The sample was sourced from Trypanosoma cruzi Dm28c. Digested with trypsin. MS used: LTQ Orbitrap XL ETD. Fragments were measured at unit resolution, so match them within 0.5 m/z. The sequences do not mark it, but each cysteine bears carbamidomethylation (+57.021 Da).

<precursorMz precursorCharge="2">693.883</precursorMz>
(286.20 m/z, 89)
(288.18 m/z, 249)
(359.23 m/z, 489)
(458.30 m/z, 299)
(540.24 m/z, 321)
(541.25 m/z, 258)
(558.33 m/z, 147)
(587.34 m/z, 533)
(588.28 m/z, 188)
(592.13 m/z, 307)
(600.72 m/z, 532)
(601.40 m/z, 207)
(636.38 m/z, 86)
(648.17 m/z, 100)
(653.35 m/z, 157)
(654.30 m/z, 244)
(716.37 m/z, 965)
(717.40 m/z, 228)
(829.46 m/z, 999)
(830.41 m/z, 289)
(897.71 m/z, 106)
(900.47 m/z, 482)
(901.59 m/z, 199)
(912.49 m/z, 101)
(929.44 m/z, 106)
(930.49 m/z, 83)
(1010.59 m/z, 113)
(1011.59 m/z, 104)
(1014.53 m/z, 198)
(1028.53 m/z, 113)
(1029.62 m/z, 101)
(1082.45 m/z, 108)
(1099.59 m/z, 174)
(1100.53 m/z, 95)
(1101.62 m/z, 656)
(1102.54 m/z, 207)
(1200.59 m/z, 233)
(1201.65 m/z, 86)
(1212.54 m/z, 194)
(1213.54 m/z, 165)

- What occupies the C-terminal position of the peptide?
  Residue: arginine (R).

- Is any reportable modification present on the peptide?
  Nope.

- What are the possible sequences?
  SVVSNALEEVALR (firm)

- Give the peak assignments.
  b3 at 286.20; y2 at 288.18; y3 at 359.23; y4 at 458.30; b6-H2O at 540.24; b6 at 558.33; y5 at 587.34; y5+i at 588.28; y11(2+) at 600.72; b7-H2O at 653.35; b7-NH3 at 654.30; y6 at 716.37; y6+i at 717.40; y7 at 829.46; y7+i at 830.41; y8 at 900.47; y8+i at 901.59; b9-NH3 at 912.49; b9 at 929.44; b10-H2O at 1010.59; y9 at 1014.53; b10 at 1028.53; b11-NH3 at 1082.45; b11 at 1099.59; b11+i at 1100.53; y10 at 1101.62; y10+i at 1102.54; y11 at 1200.59; y11+i at 1201.65; b12 at 1212.54; b12+i at 1213.54